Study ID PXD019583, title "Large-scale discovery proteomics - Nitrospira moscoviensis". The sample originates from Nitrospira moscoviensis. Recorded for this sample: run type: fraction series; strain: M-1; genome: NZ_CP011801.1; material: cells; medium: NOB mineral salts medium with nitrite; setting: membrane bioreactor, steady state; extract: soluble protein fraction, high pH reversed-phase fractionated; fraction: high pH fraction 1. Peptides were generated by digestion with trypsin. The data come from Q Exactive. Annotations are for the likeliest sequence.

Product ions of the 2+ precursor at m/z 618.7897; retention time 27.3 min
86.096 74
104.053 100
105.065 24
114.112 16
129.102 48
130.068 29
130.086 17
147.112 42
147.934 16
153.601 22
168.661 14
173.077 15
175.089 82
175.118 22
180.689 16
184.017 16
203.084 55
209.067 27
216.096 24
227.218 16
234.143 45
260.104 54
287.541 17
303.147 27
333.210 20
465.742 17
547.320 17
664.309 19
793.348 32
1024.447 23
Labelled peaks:
mz,ion
147.112,y1
234.143,y2
333.210,y3
664.309,y6
793.348,y7
203.084,b2
260.104,b3
129.102,y1-H2O
130.086,y1-NH3
175.089,a2
86.096,immonium L/I
104.053,immonium M
ID: MAGAIEEDSVSK 99%
PTMs: none
Calculated mass: 1235.5704 Da
Mass error: -4.5 ppm
Explained intensity: 62%
Backbone bonds with an ion: 7 of 11
Protein: Magnesium transporter MgtE (mgtE, A0A0K2GGS2)
Organism: Nitrospira moscoviensis